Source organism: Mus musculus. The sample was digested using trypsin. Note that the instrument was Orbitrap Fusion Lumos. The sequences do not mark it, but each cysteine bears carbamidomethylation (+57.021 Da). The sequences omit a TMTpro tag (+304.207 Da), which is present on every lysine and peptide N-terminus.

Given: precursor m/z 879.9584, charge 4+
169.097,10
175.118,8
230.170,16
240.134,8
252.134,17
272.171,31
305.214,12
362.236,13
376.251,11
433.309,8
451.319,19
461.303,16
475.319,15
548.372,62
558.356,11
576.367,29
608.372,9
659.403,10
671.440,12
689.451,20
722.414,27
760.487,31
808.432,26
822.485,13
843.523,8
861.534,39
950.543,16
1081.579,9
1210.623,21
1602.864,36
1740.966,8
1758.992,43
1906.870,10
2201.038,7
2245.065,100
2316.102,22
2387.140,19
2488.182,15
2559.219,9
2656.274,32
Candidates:
1. AVTIATPATAAPAAVSAATTTSAQEEPAAAPEPR and a sodium ion in place of a proton (+21.982 Da), position not fixed by the fragments (40%)
2. other (60%)
Precursor neutral mass: 3515.804 Da
Fragment matches: 169.097 [int. PA], 175.118 [y(1)], 240.134 [int. AAP], 272.171 [y(2)], 305.214 [intact tag], 376.251 [b(1)], 475.319 [b(2)], 548.372 [a(3)], 558.356 [b(3)-H2O], 576.367 [b(3)], 671.440 [b(4)-H2O], 689.451 [b(4)], 760.487 [b(5)], 808.432 [y(8)], 843.523 [b(6)-H2O], 861.534 [b(6)], 1906.870 [y(19)], 2245.065 [y(23)], 2316.102 [y(24)], 2387.140 [y(25)], 2488.182 [y(26)], 2559.219 [y(27)], 2656.274 [y(28)]